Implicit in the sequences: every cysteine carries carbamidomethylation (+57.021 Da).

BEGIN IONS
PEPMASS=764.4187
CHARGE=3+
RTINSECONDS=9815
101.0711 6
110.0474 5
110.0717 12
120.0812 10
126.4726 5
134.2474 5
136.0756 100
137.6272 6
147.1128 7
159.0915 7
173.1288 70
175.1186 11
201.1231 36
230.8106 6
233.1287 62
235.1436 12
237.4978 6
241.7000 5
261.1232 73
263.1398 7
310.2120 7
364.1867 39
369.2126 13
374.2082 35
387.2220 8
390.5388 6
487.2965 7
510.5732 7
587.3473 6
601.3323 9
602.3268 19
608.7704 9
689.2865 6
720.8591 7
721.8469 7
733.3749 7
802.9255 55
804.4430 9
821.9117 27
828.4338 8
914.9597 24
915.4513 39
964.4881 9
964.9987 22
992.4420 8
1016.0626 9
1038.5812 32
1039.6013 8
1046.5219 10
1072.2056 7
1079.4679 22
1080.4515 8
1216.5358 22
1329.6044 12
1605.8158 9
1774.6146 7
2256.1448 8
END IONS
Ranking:
  PYILTVPGHLDEIQLDIQAR (0.30)
Neutral mass: 2290.234 Da
Annotated peaks: Imm-Q (101.0711), Imm-H (110.0717), Imm-Y (136.0756), y(1) (175.1186), a(2) (233.1287), b(2) (261.1232), b(3) (374.2082), b(4) (487.2965), y(5) (602.3268), y(14)(2+) (802.9255), y(18)(2+) (1016.0626)

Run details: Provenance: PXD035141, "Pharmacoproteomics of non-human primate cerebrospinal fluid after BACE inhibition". Sampled organism(s): Macaca mulatta. Recorded for this sample: material: cerebrospinal fluid. Proteolysis: trypsin. Spectra were acquired by HCD fragmentation; the instrument was Q Exactive.